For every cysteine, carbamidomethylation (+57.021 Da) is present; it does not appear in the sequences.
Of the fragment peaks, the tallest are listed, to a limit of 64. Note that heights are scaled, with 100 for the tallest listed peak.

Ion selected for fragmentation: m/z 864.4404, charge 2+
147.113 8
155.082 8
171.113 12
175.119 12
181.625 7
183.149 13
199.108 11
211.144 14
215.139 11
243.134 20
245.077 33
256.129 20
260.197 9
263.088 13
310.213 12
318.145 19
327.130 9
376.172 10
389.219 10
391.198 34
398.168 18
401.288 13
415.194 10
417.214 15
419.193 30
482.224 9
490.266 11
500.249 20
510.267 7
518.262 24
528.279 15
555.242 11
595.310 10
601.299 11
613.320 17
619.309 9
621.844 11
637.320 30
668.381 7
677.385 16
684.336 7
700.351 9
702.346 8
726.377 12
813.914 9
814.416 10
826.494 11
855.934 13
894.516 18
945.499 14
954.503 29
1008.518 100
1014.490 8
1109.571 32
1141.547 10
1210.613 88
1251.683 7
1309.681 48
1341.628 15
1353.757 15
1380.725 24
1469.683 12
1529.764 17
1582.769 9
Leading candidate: TPGYVTTPYTMDLLR
Conf.: near certain
Monoisotopic mass: 1726.8600 Da | Precursor neutral mass: 1726.866 Da | Residues whose order the peaks leave open: P8-D12
Marked peaks: 1008.518 = y8; 1210.613 = y10; 1309.681 = y11; 391.198 = a4; 1109.571 = y9; 419.193 = b4; 518.262 = b5; 500.249 = b5-H2O; 256.129 = b3; 318.145 = internal PGY; 1529.764 = y13; 417.214 = internal PGYV; 401.288 = y3; 171.113 = a2; 175.119 = y1; 490.266 = a5; 601.299 = b6-H2O; 199.108 = b2; 619.309 = b6; 813.914 = y14²⁺; 155.082 = internal PG; 702.346 = b7-H2O
Likely also present: QSQALPLRPPPPAPVNDEPIVIED (3+, m/z 864.80): 263.088 = y2; 376.172 = y3; 415.194 = b4; 528.279 = b5; 814.416 = y7; 894.516 = b8; 1353.757 = b13

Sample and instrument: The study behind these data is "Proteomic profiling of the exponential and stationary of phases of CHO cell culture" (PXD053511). The origin of the sample is Cricetulus griseus. Digestion was done with trypsin. Acquisition: HCD on Orbitrap Eclipse.